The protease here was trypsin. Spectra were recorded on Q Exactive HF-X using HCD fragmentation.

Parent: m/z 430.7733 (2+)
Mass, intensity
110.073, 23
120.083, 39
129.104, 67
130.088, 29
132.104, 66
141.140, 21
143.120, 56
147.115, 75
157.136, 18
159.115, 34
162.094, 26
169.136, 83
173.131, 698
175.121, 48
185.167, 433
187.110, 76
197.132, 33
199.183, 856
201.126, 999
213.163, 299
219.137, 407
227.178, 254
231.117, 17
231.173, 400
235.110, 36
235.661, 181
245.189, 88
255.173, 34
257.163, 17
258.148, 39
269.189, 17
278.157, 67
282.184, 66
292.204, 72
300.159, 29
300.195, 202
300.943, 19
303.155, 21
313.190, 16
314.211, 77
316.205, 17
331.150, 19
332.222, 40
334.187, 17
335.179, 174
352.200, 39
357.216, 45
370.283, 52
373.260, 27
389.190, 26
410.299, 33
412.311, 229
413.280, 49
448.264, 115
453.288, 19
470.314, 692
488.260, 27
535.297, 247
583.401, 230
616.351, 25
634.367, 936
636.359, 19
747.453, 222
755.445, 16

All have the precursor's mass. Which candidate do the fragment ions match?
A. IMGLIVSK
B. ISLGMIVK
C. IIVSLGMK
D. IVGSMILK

C, IIVSLGMK. Number of matched b and y ions: 2 for A, 4 for B, 9 for C and 5 for D.

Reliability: 99%
Peak annotations: 129.104 (y1-H2O), 130.088 (y1-NH3), 147.115 (y1), 199.183 (a2), 227.178 (b2), 258.148 (internal SLG), 278.157 (y2), 282.184 (internal IVS-H2O), 300.195 (internal IVS), 335.179 (y3), 357.216 (internal VSLG), 389.190 (internal SLGM), 413.280 (b4), 448.264 (y4), 535.297 (y5), 616.351 (y6-H2O), 634.367 (y6), 747.453 (y7)